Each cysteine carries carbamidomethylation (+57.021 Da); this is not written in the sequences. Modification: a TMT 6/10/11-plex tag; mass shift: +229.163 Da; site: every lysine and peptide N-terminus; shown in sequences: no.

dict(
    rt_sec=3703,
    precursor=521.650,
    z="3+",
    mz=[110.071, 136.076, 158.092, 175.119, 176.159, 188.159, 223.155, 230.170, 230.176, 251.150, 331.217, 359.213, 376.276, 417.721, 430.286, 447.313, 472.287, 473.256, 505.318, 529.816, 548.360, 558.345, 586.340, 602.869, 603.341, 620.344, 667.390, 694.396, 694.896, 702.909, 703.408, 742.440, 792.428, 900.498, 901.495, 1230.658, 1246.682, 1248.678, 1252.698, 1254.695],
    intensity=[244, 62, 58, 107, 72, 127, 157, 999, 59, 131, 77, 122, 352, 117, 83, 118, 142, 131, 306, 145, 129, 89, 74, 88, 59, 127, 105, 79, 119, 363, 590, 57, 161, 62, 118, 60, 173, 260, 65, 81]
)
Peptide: ENLKDEK [confident, 99%]
PTMs: only the fixed ones
Chemical formula: C60[13C]12H122N13[15N]3O21
Theoretical neutral mass: 1561.9284 Da
Matched intensity: 39%
Cleavages seen: 6 of 6
Peak identities: 230.170 tag ion | 331.217 a1 | 359.213 b1 | 376.276 y1 | 473.256 b2 | 505.318 y2 | 529.816 b5(2+) | 558.345 a3 | 586.340 b3 | 602.869 y6(2+) | 620.344 y3

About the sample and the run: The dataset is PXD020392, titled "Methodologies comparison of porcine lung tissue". Biological source: Sus scrofa domesticus. Sample details: material: lung tissue; tmt mix: control and hydrogen sulfide inhalation lung samples; fraction: fraction 4. For digestion, trypsin was used. Spectra were recorded on Orbitrap Fusion Lumos using HCD fragmentation.